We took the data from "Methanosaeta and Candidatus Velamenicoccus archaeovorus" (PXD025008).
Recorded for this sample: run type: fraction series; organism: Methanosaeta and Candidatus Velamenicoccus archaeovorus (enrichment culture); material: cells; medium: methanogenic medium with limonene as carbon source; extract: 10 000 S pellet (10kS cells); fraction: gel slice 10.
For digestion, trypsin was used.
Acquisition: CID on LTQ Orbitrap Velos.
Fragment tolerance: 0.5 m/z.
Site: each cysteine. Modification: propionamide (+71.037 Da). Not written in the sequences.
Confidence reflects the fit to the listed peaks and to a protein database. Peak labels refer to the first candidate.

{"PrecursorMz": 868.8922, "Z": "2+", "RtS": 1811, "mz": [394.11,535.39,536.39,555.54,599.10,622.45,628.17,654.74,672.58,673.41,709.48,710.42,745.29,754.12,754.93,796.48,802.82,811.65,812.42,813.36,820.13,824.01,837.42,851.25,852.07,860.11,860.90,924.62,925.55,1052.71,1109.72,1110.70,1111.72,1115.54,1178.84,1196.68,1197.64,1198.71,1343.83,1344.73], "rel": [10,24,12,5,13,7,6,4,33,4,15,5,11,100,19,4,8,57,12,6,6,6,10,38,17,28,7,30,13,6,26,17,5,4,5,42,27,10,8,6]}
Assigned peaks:
* 535.39 = y4
* 622.45 = y5 +S
* 709.48 = y6 +S
* 837.42 = y7 +Q
* 924.62 = y8 +S
* 1052.71 = y9 +Q
* 1109.72 = y10 +G
* 555.54 = y10^2
* 1196.68 = y11 +S
* 599.10 = y11^2
* 1343.83 = y12 +F
* 672.58 = y12^2
* 754.12 = y13^2 +Y
* 811.65 = y14^2 +D
* 394.11 = b3 +DDY
* 628.17 = b5 +FS
* 1115.54 = b10
* 1178.84 = y11-18
* 796.48 = b7-17
* 860.11 = p-18^2
* 710.42 = y6 13C
* 925.55 = y8 13C
* 1110.70 = y10 13C
* 1197.64 = y11 13C
* 1344.73 = y12 13C
Ranked matches:
1. DDYFSGQSQSSPYKK (confident)
Formula: C76H109N19O28; Theoretical neutral mass: 1735.7689 Da; Precursor error: +0.5 ppm; Intensity explained: 75%; Cleavages seen: 11 of 14; Measured neutral mass: 1735.770 Da